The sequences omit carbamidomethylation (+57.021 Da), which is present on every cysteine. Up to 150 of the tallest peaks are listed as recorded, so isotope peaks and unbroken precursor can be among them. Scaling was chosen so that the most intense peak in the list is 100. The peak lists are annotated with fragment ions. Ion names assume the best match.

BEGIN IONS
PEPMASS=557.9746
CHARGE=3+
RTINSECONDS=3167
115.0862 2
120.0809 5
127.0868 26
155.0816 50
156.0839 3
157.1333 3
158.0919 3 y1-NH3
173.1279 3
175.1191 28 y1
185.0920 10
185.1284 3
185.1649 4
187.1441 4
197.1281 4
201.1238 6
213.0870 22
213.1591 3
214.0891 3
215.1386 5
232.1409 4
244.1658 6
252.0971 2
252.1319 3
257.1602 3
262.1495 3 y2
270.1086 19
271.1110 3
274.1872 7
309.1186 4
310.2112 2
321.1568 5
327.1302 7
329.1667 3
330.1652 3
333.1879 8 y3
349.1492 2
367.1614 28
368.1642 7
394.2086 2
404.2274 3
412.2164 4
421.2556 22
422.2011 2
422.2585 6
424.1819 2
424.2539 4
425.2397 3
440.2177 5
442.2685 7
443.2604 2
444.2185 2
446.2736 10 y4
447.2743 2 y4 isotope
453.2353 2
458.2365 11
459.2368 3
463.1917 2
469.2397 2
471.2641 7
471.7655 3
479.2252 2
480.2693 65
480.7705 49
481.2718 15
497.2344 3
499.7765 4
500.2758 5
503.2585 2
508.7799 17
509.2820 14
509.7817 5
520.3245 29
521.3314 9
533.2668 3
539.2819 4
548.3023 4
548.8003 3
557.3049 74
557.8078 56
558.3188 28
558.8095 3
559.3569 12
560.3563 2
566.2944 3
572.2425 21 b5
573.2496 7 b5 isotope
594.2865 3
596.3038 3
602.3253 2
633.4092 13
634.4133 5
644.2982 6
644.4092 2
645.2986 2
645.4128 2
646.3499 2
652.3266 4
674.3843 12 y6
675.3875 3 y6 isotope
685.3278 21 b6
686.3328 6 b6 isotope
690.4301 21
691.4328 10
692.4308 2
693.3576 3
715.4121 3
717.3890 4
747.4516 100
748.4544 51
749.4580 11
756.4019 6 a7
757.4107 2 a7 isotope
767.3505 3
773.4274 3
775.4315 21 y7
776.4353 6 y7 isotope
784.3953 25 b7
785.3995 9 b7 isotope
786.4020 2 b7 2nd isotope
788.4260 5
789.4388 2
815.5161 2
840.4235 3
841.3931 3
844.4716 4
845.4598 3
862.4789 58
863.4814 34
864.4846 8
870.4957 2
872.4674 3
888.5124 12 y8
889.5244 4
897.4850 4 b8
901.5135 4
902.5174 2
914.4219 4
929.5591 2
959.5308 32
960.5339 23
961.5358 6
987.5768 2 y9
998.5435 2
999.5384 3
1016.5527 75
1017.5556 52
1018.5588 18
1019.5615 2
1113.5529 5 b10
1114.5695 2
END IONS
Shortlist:
  ARDNDIVITDLLASR (0.99)
Monoisotopic mass: 1670.8951 Da; Mass error: +4.1 ppm; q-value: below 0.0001; Protein's organism: Frankia alni; Measured neutral mass: 1670.902 Da
Likely also present: ITLAALVSDGR [z=2] - b2 215.14, y2 232.14, y5 533.27, y6 646.35, y7 717.39, y8 788.43, y9 901.51

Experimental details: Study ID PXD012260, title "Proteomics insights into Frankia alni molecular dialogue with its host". The biological material was derived from Frankia alni ACN14a. Recorded for this sample: strain: ACN14a. Proteins were subjected to digestion with trypsin. The experiment used Q Exactive as its mass spectrometer.